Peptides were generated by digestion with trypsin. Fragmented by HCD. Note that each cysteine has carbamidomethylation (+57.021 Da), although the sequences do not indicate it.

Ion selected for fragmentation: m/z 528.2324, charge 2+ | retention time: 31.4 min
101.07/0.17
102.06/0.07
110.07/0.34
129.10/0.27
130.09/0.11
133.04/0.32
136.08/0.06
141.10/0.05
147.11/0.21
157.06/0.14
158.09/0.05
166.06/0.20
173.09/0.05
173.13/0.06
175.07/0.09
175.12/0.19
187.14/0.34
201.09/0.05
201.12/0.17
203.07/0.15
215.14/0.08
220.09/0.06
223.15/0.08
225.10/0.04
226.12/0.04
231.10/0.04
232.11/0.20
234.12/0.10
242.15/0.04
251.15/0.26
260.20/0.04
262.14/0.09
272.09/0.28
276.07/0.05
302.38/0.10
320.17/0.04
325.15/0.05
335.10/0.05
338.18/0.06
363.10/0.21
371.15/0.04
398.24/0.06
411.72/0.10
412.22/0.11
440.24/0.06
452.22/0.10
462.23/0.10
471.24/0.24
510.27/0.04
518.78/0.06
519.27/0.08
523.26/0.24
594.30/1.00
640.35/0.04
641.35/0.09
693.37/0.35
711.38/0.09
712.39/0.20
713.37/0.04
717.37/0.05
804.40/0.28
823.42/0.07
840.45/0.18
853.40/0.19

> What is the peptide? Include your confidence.
1) SDCVAANYR | 99%

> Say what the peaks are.
133.04 -> imm C(cam) | 136.08 -> imm Y | 158.09 -> y1-NH3 | 175.07 -> a2 | 175.12 -> y1 | 203.07 -> b2 | 242.15 -> internal VAA | 320.17 -> y2-H2O | 335.10 -> a3 | 338.18 -> y2 | 363.10 -> b3 | 452.22 -> y3 | 523.26 -> y4 | 594.30 -> y5 | 693.37 -> y6 | 853.40 -> y7

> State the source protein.
Voltage-dependent T-type calcium channel subunit alpha-1I (Cacna1i, Q9Z0Y8, Rattus norvegicus), residues 1306 to 1314 (other genes whose proteins hold it: 2).